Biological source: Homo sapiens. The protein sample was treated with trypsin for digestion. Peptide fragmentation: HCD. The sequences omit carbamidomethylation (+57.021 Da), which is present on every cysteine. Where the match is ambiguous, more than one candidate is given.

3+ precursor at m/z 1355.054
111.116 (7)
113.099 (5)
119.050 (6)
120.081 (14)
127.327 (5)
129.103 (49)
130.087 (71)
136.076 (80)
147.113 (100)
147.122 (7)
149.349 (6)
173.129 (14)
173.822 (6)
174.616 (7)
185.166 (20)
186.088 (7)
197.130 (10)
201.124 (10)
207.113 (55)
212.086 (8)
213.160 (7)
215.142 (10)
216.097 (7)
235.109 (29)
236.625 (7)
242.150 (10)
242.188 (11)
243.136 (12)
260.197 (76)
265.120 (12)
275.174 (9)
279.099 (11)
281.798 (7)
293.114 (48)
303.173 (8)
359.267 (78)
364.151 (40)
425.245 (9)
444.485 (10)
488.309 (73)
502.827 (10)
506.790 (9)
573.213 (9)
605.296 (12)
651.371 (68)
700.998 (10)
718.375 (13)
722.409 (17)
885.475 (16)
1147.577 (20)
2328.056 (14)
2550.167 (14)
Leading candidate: AYEIAGLLGDIGGQMGLFIGASILTVLELFDYAYEVIK, very likely
Calculated mass: 4062.1315 Da
Source protein: Acid-sensing ion channel 1 (ASIC1, P78348)
Species: Homo sapiens
Neutral mass: 4062.140 Da
What each peak is:
m/z 120.081: Imm-F
m/z 129.103: y1-18
m/z 130.087: y1-17
m/z 136.076: Imm-Y
m/z 147.113: y1
m/z 173.129: int(SI-28)
m/z 185.166: int(VL-28)
m/z 186.088: int(GQ)
m/z 197.130: int(LT-18)
m/z 201.124: int(SI)
m/z 207.113: a2
m/z 213.160: int(VL)
m/z 215.142: int(LT)
m/z 216.097: int(GAS)
m/z 235.109: b2
m/z 242.150: int(IAG)
m/z 242.188: y2-18
m/z 243.136: int(EI)
m/z 260.197: y2
m/z 265.120: int(YE-28)
m/z 279.099: int(DY)
m/z 293.114: int(YE)
m/z 359.267: y3
m/z 364.151: b3
m/z 488.309: y4
m/z 605.296: b6
m/z 651.371: y5
m/z 718.375: b7
m/z 722.409: y6
m/z 885.475: y7
m/z 1147.577: y9